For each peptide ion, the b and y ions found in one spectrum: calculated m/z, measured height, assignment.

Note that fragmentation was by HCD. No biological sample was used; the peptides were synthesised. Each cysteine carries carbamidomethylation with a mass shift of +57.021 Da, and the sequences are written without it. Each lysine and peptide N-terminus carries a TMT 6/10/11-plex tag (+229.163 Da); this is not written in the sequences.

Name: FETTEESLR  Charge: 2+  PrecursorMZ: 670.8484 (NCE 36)
  pico 175.119 intens. 100 "y1"
  pico 288.203 intens. 9 "y2"
  pico 375.235 intens. 56 "y3"
  pico 377.239 intens. 37 "b1"
  pico 504.278 intens. 55 "y4"
  pico 506.281 intens. 49 "b2"
  pico 607.329 intens. 33 "b3"
  pico 633.320 intens. 8 "y5"
  pico 708.377 intens. 48 "b4"
  pico 734.368 intens. 19 "y6"
  pico 835.416 intens. 53 "y7"
  pico 837.419 intens. 97 "b5"
  pico 964.458 intens. 57 "y8"
  pico 966.462 intens. 98 "b6"
  pico 1053.494 intens. 72 "b7"

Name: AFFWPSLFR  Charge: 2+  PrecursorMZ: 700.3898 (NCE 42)
  pico 175.119 intens. 80 "y1"
  pico 301.207 intens. 69 "b1"
  pico 322.187 intens. 11 "y2"
  pico 435.271 intens. 6 "y3"
  pico 448.276 intens. 72 "b2"
  pico 522.303 intens. 4 "y4"
  pico 595.344 intens. 100 "b3"
  pico 619.356 intens. 38 "y5"
  pico 781.423 intens. 46 "b4"
  pico 805.436 intens. 13 "y6"
  pico 878.476 intens. 2 "b5"
  pico 952.504 intens. 12 "y7"
  pico 965.508 intens. 11 "b6"
  pico 1078.592 intens. 2 "b7"
  pico 1099.572 intens. 12 "y8"

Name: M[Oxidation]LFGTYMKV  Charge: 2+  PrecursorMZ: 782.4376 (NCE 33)
  pico 377.206 intens. 77 "b1"
  pico 475.344 intens. 45 "y2"
  pico 490.290 intens. 42 "b2"
  pico 606.385 intens. 35 "y3"
  pico 637.358 intens. 33 "b3"
  pico 694.380 intens. 6 "b4"
  pico 723.898 intens. 55 "b8^2"
  pico 769.448 intens. 48 "y4"
  pico 795.427 intens. 12 "b5"
  pico 870.496 intens. 20 "y5"
  pico 927.517 intens. 100 "y6"
  pico 958.491 intens. 9 "b6"
  pico 1074.586 intens. 80 "y7"
  pico 1089.531 intens. 9 "b7"
  pico 1187.670 intens. 61 "y8"

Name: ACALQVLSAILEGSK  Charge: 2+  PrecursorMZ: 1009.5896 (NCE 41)
  pico 301.207 intens. 28 "b1"
  pico 376.276 intens. 27 "y1"
  pico 461.238 intens. 51 "b2"
  pico 463.308 intens. 15 "y2"
  pico 520.329 intens. 56 "y3"
  pico 532.275 intens. 65 "b3"
  pico 645.359 intens. 58 "b4"
  pico 649.372 intens. 26 "y4"
  pico 762.456 intens. 31 "y5"
  pico 773.418 intens. 100 "b5"
  pico 872.486 intens. 48 "b6"
  pico 875.540 intens. 14 "y6"
  pico 946.577 intens. 12 "y7"
  pico 985.570 intens. 24 "b7"
  pico 1033.609 intens. 22 "y8"
  pico 1072.602 intens. 14 "b8"
  pico 1143.639 intens. 9 "b9"
  pico 1146.693 intens. 16 "y9"
  pico 1245.762 intens. 8 "y10"
  pico 1256.723 intens. 8 "b10"
  pico 1369.807 intens. 3 "b11"
  pico 1373.820 intens. 5 "y11"
  pico 1486.904 intens. 3 "y12"
  pico 1498.850 intens. 2 "b12"
  pico 1557.941 intens. 1 "y13"
  pico 1717.972 intens. 1 "y14"

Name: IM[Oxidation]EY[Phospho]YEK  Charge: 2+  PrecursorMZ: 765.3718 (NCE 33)
  pico 343.254 intens. 100 "b1"
  pico 376.276 intens. 61 "y1"
  pico 490.290 intens. 14 "b2"
  pico 505.318 intens. 13 "y2"
  pico 594.248 intens. 3 "y6^2"
  pico 619.332 intens. 7 "b3"
  pico 668.382 intens. 13 "y3"
  pico 862.362 intens. 3 "b4"
  pico 911.411 intens. 9 "y4"
  pico 1025.425 intens. 3 "b5"
  pico 1040.454 intens. 7 "y5"
  pico 1154.468 intens. 6 "b6"
  pico 1187.489 intens. 8 "y6"